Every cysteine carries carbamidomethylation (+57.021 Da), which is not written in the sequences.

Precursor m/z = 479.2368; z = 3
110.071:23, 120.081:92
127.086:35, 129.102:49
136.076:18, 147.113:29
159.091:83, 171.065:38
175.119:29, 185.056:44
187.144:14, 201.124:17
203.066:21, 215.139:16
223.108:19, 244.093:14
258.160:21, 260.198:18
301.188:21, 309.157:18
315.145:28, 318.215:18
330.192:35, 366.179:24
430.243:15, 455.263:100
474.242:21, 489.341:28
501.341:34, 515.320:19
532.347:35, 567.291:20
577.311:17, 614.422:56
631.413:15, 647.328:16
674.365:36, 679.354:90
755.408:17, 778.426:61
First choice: DDIGAWVSHPGGPK
Certainty: good, 90%
Elemental formula: C64H94N18O20
Precursor mass error: -0.4 ppm
Share of listed intensity explained: 42%
Bond coverage: 5 of 13
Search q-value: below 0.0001
Protein: Methyl-branched alkylpyrone synthesis polyketide synthase-like Pks11 (pks11, P9WPF3)
Species: Mycobacterium tuberculosis
Residues whose order the peaks leave open: D1-W6, S8-H9, P10-G11, G12-P13
Interpreted peaks:
110.071 imm(H)
129.102 y1-H2O+
147.113 y1+
159.091 imm(W)
203.066 a2+
301.188 y3+
309.157 internal PGGP
315.145 internal GAW
455.263 y5+
474.242 y9-NH3++
679.354 y7+
778.426 y8+

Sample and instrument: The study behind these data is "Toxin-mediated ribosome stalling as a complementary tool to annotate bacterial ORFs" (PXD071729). Derived from Mycobacterium tuberculosis H37Rv. The proteins were cleaved with trypsin. The mass spectrometer was Orbitrap Eclipse.